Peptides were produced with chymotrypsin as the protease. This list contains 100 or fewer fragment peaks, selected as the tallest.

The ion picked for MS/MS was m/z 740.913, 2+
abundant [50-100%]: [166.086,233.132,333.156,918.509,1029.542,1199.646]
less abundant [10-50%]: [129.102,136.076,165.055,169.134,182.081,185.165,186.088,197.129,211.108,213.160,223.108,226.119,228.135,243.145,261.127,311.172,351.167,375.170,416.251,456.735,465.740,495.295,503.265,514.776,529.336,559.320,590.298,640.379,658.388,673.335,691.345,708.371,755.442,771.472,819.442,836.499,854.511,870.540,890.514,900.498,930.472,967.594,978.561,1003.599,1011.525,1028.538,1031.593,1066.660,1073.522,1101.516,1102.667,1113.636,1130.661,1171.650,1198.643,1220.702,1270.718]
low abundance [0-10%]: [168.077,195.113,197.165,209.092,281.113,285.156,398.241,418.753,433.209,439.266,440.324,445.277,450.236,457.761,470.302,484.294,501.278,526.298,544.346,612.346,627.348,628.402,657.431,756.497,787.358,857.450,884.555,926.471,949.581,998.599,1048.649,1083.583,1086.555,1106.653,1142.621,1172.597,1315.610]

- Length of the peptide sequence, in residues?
  Peptide length = 13 residues.

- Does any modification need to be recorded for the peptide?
  Yes, report oxidation on M1.

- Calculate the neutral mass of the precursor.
  The value is 1479.811 Da, the product of (m/z − 1.00728) and 2.

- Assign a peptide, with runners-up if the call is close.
  1) M(+15.99)INKSTKVIVQGF - 0.99

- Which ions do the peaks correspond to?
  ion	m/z
a2	233.132
y3-H2O	333.156
y1	166.086
b8	918.509
b8-H2O	900.498
b9	1031.593
b8-CH4SO	854.511
b7	819.442
b2	261.127
a9	1003.599
b9-CH4SO	967.594
y3	351.167
a8	890.514
b10-CH4SO	1066.660
y12-H2O²⁺	658.388
b3	375.170
b6	691.345
y2	223.108
b10	1130.661
y11	1220.702
b2-CH4SO	197.129
a10	1102.667
STKV internal	416.251
y9	978.561
b5	590.298
b10-NH3	1113.636
b3-CH4SO	311.172
b7-CH4SO	755.442
b6-H2O	673.335
b4	503.265
VQG internal	285.156
b5-CH4SO	526.298
b6-CH4SO	627.348
KSTK internal	445.277
y4-NH3	433.209
b4-CH4SO	439.266
y10	1106.653
y4	450.236
IVQG internal	398.241
KVIV internal	440.324

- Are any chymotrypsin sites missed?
  No missed sites.

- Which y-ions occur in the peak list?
  y1, y2, y3, y4, y9, y10 and y11.